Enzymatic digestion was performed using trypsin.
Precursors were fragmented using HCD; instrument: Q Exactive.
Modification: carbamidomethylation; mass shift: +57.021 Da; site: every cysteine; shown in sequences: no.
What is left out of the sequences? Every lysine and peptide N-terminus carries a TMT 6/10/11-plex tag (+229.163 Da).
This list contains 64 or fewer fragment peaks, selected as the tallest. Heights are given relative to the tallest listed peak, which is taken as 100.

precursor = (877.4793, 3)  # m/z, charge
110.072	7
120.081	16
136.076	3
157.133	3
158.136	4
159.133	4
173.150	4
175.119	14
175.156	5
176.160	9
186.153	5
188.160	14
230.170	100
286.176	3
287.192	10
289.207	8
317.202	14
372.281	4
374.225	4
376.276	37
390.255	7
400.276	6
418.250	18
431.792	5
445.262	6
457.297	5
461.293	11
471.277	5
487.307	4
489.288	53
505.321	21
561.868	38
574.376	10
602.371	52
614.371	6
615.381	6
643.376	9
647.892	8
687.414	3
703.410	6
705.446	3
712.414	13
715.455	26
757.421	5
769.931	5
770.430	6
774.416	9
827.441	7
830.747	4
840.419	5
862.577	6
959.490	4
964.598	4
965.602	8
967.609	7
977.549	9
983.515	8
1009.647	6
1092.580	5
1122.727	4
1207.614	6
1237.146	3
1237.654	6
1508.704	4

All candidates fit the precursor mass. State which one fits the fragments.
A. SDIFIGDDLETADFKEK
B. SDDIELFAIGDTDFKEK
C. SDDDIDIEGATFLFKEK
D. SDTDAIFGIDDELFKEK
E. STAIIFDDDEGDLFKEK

Best fit: E
Matches (b and y ions) = 7 for A, 6 for B, 9 for C, 9 for D and 20 for E.

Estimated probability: 0.99
Identified fragments: {"230.170": "cleaved tag", "489.288": "b3", "602.371": "b4", "561.868": "y5++", "376.276": "y1", "715.455": "b5", "505.321": "y2", "418.250": "b2", "120.081": "imm. F", "317.202": "b1", "712.414": "y8++", "461.293": "a3", "574.376": "a4", "977.549": "b7", "647.892": "y7++", "289.207": "a1", "827.441": "y10++", "390.255": "a2", "1009.647": "y4", "703.410": "y8-H2O++", "1207.614": "b9", "770.430": "y9++ M+1", "862.577": "y3", "1092.580": "b8", "471.277": "b3-H2O", "769.931": "y9++", "431.792": "y3++", "1508.704": "b12", "487.307": "y2-H2O", "1122.727": "y5", "286.176": "int TAI"}